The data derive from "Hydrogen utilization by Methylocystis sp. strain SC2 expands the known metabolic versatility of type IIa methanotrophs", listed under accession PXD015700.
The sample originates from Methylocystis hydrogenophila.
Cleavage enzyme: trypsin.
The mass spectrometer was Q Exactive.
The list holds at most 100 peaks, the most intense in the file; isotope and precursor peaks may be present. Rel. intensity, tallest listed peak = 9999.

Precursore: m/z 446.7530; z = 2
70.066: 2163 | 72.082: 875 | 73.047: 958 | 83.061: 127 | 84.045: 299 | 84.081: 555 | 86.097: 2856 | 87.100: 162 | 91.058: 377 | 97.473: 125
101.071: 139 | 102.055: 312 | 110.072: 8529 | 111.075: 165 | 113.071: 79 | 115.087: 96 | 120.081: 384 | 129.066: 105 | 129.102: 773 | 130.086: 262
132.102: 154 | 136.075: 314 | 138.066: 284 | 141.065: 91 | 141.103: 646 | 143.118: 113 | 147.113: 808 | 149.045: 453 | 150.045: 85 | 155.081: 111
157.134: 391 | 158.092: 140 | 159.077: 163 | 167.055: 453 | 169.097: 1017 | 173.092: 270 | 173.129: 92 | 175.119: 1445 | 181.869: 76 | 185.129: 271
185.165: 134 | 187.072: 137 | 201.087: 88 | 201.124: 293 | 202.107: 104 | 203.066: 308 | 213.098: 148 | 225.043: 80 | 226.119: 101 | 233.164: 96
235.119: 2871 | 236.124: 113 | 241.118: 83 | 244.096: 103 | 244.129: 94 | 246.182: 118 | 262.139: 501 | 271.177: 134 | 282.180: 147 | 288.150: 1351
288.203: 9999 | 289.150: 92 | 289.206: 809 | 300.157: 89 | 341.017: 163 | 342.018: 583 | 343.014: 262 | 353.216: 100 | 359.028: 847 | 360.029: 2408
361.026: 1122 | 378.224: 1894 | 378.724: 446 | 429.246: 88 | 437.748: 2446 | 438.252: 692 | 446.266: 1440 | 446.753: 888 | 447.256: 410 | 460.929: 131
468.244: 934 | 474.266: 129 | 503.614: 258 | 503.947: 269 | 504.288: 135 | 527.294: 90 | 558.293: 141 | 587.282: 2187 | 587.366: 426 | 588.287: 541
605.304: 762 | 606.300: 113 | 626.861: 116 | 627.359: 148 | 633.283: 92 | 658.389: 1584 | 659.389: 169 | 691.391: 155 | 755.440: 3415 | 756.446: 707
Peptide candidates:
  HPALADIR, 0.95
Modified residues: none
Formula: C39H65N13O11
Mass error: -1.3 ppm
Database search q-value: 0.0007
Order not shown by the fragments: A3-L4, A5-D6
Peak labels: y1 175.119; y2 288.203; y4 474.266; y6 658.389; y7 755.440; y7^2 378.224; b2 235.119; b6 605.304; y1-NH3 158.092; y2-NH3 271.177; precursor-H2O^2 437.748; precursor^2 446.753; internal PA-CO 141.103; internal AL-CO 157.134; internal AD-CO 159.077; internal PA 169.097; internal AL 185.129; internal AD 187.072; internal PAL 282.180; internal LAD 300.157; internal PALA 353.216; internal PALAD 468.244; imm(P) 70.066; imm(L/I) 86.097; imm(H) 110.072; imm(L/I)+i 87.100; imm(H)+i 111.075; b2+i 236.124; y2+i 289.206; y7^2+i 378.724; precursor-H2O^2+i 438.252; precursor^2+i 447.256; y6+i 659.389; y7+i 756.446